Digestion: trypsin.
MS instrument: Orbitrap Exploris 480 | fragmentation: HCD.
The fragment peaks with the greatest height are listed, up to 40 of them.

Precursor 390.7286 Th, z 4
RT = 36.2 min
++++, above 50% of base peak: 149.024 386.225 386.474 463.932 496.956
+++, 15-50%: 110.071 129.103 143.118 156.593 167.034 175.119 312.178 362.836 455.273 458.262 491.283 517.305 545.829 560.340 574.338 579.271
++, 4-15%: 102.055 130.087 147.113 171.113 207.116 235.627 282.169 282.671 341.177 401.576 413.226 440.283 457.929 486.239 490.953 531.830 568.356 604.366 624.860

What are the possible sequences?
{"AVSRIPRVPGGGTHR": "99%"}

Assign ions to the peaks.
- H immonium, 110.071
- a2, 143.118
- y2++, 156.593
- b2, 171.113
- y1, 175.119
- y3++, 207.116
- y4++, 235.627
- y2, 312.178
- y7++, 341.177
- precursor-H2O++++, 386.225
- precursor-NH3++++, 386.474
- y3, 413.226
- b8++, 440.283
- y13+++, 463.932
- y14+++, 496.956
- b11++, 545.829
- b12++, 574.338
- b13++, 624.860

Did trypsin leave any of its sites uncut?
Total missed: 2 (after R4 and R7).

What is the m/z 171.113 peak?
The peak at m/z 171.113 belongs to b2, i.e. the first 2 residues (AV), charge 1+.

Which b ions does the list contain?
b2, b8, b11, b12 and b13.

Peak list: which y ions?
y1, y2, y3, y4, y7, y13 and y14.